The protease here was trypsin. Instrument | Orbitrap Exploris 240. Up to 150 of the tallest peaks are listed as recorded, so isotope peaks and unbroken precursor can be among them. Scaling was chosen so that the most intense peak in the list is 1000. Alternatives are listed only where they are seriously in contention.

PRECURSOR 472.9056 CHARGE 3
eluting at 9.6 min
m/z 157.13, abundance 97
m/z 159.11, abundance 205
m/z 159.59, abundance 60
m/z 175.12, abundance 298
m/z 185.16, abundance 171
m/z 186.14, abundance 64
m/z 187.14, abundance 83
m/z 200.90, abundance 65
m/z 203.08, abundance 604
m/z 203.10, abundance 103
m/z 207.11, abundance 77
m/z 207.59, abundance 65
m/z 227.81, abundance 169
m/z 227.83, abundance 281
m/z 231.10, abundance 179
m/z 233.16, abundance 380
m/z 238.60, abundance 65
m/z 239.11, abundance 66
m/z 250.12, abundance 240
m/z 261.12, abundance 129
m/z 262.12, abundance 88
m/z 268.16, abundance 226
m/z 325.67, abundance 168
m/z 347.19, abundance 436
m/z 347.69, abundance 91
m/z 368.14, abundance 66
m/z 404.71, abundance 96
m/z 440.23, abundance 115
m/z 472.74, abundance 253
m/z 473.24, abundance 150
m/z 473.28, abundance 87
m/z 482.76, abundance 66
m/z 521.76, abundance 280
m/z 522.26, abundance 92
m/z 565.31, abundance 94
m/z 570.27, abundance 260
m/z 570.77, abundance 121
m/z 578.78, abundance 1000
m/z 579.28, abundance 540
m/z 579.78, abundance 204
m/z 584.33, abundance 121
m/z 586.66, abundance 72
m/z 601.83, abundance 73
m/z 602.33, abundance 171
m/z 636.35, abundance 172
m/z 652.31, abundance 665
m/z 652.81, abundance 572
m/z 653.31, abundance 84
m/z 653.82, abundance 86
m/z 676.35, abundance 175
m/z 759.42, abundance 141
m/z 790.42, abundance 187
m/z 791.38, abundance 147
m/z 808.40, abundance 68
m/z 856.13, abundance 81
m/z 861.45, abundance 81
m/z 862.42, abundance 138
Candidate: LFNYADAQRYR, 0.99
Modified residues: none
Formula: C64H93N19O18
Mass error: +0.3 ppm
Explained intensity: 55%
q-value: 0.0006
Neutral mass: 1415.695 Da
Residues the ladder does not order: A7-Y10
Marked peaks:
175.12 y1
347.19 y5++
808.40 y6
404.71 y6++
440.23 y7++
521.76 y8++
578.78 y9++
652.31 y10++
676.35 y5-NH3
791.38 y6-NH3
862.42 y7-NH3
570.27 y9-NH3++
233.16 a2
262.12 int. FN
347.69 y5++ 13C
522.26 y8++ 13C
570.77 y9-NH3++ 13C
579.28 y9++ 13C
579.78 y9++ 13C2
652.81 y10++ 13C
653.31 y10++ 13C2
653.82 y10++ 13C3